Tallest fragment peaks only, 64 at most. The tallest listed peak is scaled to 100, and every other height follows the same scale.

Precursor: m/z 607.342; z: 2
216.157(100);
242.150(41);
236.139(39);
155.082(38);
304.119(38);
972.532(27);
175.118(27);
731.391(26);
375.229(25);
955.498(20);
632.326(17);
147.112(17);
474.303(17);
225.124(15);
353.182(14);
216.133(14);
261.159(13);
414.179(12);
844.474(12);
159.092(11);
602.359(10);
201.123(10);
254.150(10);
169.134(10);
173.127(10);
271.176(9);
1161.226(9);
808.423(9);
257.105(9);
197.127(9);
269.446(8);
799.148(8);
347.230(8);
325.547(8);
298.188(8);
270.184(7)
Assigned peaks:
y1 +K 147.112
y5 632.326
y6 +V 731.391
y7 +L 844.474
y8 +Q 972.532
b2 +IQ 242.150
y8-NH3 955.498
b2-NH3 225.124
b3-NH3 353.182
ID: IQQLVEQVEK (confidence 99%)
Modifications: none | Molecular formula: C53H92N14O18 | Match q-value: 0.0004 | Source protein: GOLD domain-containing protein (LOC509184, F1MTJ7) | Position in protein: 158-167 | Measured neutral mass: 1212.669 Da

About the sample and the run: This one is from Bos taurus. Recorded for this sample: material: anterior pituitary; treatment: high plane of nutrition; time: 21 weeks of age. Digestion of the proteins employed trypsin. Acquisition: HCD on Q Exactive HF.